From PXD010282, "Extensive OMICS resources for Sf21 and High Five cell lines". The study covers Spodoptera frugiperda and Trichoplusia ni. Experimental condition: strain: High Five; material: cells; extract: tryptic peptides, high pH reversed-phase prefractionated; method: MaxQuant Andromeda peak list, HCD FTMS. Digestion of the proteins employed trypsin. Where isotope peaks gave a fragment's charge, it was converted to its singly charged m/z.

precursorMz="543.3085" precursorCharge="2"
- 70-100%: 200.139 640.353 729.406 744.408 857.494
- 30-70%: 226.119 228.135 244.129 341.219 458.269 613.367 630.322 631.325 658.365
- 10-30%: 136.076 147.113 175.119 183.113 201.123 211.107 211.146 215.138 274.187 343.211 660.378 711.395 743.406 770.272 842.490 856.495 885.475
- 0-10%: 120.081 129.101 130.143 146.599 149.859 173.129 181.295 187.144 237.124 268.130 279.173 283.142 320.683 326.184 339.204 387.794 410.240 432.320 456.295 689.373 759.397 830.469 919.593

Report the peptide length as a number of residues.
Peptide length = 10 residues.

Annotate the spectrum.
175.119 -> y1, 226.119 -> b3-H2O, 244.129 -> b3, 326.184 -> y3-NH3, 339.204 -> b4-H2O, 343.211 -> y3, 410.240 -> b5-H2O, 456.295 -> y4, 630.322 -> b6, 658.365 -> y5, 729.406 -> y6, 743.406 -> b7, 842.490 -> y7

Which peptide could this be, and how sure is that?
AATLAW(ox)LPAR
Chance of being right: 0.90

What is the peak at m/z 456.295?
The identity of the m/z 456.295 peak is y4: the last 4 residues (LPAR), charge 1+.

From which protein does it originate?
Probable aminopeptidase NPEPL1 isoform X1 (LOC113494458, A0A7E5VJU0, Trichoplusia ni), residues 99 to 108.